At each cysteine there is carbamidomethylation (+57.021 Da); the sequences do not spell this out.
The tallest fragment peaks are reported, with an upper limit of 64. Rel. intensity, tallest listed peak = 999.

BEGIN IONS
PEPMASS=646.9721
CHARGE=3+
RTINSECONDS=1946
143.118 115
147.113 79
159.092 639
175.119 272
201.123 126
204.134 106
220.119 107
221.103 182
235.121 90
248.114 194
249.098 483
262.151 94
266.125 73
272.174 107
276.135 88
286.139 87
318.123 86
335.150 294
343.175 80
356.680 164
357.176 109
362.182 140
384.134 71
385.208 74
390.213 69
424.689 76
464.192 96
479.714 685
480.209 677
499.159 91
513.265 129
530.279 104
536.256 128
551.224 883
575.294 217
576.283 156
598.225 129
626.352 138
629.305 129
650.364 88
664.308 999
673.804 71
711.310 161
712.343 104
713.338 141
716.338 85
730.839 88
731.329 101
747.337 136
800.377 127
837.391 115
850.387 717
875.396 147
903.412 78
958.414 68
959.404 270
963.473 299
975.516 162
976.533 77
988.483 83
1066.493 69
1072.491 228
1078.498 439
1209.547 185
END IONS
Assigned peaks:
175.119 → y1 +R
335.150 → y2 +C
464.192 → y3 +E
551.224 → y4 +S
664.308 → y5 +L
850.387 → y6 +W
963.473 → y7 +L
1078.498 → y8 +D
1209.547 → y9 +M
673.804 → y10(2+) +H
837.391 → y13(2+) +IVD
266.125 → b2 +QH
318.123 → y2-NH3
248.114 → b2-H2O
249.098 → b2-NH3
362.182 → b3-NH3
575.294 → b5-H2O
576.283 → b5-NH3
713.338 → b6-NH3
356.680 → b6-H2O(2+)
357.176 → b6-NH3(2+)
958.414 → b8-H2O
959.404 → b8-NH3
479.714 → b8-H2O(2+)
480.209 → b8-NH3(2+)
1072.491 → b9-NH3
536.256 → b9-H2O(2+)
201.123 → LS internal
384.134 → DHM internal
499.159 → DHMD internal
159.092 → Imm-W
Peptide candidates:
- QHIVDHMDLWLSECR | 99%
Elemental formula: C83H127N25O25S2 | Monoisotopic mass: 1937.8876 Da | Matched intensity: 72% | Precursor neutral mass: 1937.894 Da | Order not fixed by the main ion series: Q1-H2, I3-D5

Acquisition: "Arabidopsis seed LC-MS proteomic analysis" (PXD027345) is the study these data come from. Organism(s): Arabidopsis thaliana. Recorded for this sample: strain: Columbia-0; material: germinating seeds; genotype: wild type; extract: total protein, chloroform/methanol precipitation, tryptic digest. Protease for the digest: trypsin. These are HCD spectra acquired on Q Exactive HF.